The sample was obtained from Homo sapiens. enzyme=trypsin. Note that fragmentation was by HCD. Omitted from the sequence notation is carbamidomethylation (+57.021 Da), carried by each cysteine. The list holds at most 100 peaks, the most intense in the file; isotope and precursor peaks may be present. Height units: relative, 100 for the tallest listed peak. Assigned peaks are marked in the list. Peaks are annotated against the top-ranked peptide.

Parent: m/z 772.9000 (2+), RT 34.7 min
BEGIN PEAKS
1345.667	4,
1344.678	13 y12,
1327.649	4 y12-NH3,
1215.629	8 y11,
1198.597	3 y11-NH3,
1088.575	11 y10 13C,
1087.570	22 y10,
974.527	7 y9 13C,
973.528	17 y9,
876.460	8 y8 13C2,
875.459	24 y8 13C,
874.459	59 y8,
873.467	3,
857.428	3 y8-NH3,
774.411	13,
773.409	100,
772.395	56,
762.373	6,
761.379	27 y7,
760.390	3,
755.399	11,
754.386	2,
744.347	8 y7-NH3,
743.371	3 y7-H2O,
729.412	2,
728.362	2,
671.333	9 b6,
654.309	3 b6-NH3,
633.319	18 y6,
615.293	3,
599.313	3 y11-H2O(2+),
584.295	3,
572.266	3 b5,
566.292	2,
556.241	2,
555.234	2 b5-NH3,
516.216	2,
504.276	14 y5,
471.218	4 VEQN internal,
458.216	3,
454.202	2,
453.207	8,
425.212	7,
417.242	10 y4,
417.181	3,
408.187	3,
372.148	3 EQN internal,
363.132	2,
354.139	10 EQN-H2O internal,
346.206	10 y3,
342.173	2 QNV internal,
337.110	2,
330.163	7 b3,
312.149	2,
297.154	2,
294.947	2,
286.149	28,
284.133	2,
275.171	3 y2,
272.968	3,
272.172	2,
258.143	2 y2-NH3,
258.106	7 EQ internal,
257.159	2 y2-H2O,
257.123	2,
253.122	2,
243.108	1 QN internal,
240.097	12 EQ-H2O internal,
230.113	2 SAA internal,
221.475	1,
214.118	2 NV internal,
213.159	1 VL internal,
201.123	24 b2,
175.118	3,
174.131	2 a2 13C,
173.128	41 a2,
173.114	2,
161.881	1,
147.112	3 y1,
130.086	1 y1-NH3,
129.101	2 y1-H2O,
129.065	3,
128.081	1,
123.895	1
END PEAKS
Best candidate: TVEQNVLQQ[+0.9840]SAAQK
Estimated confidence: 0.99
Monoisotopic mass: 1543.7842 Da; Backbone bonds with an ion: 12 of 13; Measured neutral mass: 1543.785 Da; Order not shown by the fragments: T1-V2